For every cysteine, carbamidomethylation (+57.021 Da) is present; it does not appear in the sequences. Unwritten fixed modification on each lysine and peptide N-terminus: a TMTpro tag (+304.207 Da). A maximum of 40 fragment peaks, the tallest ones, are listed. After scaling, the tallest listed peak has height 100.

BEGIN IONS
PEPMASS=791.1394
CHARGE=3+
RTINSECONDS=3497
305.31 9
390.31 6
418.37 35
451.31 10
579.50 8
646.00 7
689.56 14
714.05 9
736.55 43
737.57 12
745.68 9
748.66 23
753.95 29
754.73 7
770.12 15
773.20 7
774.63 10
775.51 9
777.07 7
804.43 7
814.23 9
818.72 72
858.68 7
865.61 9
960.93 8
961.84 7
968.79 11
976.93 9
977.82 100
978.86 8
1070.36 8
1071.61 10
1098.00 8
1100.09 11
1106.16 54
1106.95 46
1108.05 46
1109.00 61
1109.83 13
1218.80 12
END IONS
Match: LPTELSKEEPSTK
Estimated confidence: high
Also possible: none in contention
Modified residues: only the fixed ones
Monoisotopic mass: 2370.3828 Da
Mass error: +5.7 ppm
Bonds covered: 8 of 12
Neutral mass: 2370.396 Da
Labelled peaks: 451.31 = y1 | 736.55 = y4 | 865.61 = y5 | 714.05 = y7^2 | 814.23 = y9^2 | 977.82 = y12^2 | 418.37 = b1 | 858.68 = b5 | 689.56 = b7^2 | 753.95 = b8^2 | 818.72 = b9^2 | 960.93 = b12^2 | 748.66 = y8-H2O^2 | 968.79 = y12-H2O^2 | 390.31 = a1 | 745.68 = b4 or b8-NH3^2 | 737.57 = y4 isotope

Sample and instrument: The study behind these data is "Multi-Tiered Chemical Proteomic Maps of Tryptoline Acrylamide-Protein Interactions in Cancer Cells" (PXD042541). Material from Homo sapiens was analysed. The digesting enzyme was trypsin. Fragmentation used: CID. Fragment tolerance: 0.5 m/z.